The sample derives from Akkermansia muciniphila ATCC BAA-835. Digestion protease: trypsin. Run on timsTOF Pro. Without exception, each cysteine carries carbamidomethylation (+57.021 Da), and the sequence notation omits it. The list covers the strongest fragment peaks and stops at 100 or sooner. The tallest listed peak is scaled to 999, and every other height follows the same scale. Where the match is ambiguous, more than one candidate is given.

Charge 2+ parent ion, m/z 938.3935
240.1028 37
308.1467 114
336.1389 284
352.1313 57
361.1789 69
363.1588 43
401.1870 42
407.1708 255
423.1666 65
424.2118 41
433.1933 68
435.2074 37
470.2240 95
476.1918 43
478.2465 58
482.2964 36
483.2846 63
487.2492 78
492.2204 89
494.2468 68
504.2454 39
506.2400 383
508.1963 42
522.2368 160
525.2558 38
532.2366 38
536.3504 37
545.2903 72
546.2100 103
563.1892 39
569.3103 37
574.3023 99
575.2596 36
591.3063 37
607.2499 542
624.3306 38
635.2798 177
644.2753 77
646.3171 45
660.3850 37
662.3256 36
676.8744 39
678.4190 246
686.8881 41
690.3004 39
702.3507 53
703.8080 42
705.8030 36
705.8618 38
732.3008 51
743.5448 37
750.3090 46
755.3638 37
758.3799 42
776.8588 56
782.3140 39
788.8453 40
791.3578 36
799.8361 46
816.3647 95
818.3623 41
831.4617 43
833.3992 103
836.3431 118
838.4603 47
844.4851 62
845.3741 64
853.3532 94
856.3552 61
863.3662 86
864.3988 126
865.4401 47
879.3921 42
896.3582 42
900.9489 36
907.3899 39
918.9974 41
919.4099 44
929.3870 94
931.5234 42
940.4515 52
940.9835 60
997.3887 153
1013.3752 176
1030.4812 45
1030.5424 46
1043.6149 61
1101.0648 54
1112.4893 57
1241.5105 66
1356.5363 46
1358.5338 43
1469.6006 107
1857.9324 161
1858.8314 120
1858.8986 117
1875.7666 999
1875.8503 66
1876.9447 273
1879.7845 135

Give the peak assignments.
308.15  a3
336.14  b3
361.18  y3
407.17  b4
478.25  a5
492.22  y4
506.24  b5
607.25  y5
635.28  b6
732.30  b7-H2O
750.31  b7
836.34  y14²⁺
845.37  b8-H2O
853.35  y7
929.39  prec-H2O²⁺
1013.38  y8
1241.51  y10
1469.60  y12
1875.77  prec

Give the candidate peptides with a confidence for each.
GFMAVEDICM(ox)VDMDAR [99%]

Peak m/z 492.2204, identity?
The peak at m/z 492.2204 is assigned to y4, which represents the last 4 residues (MDAR), charge 1+.

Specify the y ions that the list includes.
y3, y4, y5, y7, y8, y10, y12 and y14.

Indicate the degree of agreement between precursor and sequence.
Against the calculated m/z of 938.3908, the error is +2.8 ppm.

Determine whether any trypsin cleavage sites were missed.
Zero.